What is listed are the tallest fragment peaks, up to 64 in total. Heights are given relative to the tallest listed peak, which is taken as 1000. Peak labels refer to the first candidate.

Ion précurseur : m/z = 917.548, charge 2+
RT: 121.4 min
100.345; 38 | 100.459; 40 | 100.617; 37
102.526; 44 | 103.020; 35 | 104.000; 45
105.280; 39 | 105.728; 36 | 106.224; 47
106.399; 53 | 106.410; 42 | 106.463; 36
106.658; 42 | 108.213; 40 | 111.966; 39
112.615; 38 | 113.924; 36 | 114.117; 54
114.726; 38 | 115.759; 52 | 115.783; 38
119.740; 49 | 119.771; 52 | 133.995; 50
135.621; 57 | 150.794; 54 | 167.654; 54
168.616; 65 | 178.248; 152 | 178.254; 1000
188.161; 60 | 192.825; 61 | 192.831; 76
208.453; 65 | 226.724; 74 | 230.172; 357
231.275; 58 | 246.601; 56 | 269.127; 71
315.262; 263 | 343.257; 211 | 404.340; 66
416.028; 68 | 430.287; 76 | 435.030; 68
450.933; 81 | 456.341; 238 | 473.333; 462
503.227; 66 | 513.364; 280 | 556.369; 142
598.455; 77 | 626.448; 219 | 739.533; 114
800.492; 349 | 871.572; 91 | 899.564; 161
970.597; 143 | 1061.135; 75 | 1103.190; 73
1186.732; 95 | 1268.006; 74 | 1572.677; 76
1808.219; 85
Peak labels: intact tag 230.172, a1 315.262, b1 343.257, b2 456.341, y2 473.333, b3 513.364, y3-64 556.369, a4 598.455, b4 626.448, b5 739.533, y5-64 800.492, a6 871.572, b6 899.564, b7 970.597
Call: [TMT6plex]-ILGILC[Carbamidomethyl]APFM[Oxidation]PK[TMT6plex] (confidence 99%)
Modifications: a TMT 6/10/11-plex tag on the N-terminus, carbamidomethylation on C6, oxidation on M10 and a TMT 6/10/11-plex tag on K12
Elemental formula: C80[13C]8H146N16[15N]2O19S2
Intensity explained: 45%
Protein: Methionine--tRNA ligase (metG, B8FY31)
Position in protein: 452-463

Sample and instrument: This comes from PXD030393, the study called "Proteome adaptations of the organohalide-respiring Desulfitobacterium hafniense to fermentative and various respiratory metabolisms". Sample origin: Desulfitobacterium hafniense DCB-2. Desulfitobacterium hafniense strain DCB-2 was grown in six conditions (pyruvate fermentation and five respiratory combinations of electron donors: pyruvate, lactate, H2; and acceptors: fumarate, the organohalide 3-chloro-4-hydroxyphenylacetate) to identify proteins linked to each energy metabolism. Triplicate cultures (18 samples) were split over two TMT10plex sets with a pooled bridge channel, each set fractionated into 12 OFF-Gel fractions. The sample: strain: DCB-2; material: cells; extract: OFF-Gel peptide fraction; fraction: 12. The proteins underwent trypsin digestion. The instrument in this experiment was Orbitrap Fusion Lumos; ions were fragmented by HCD.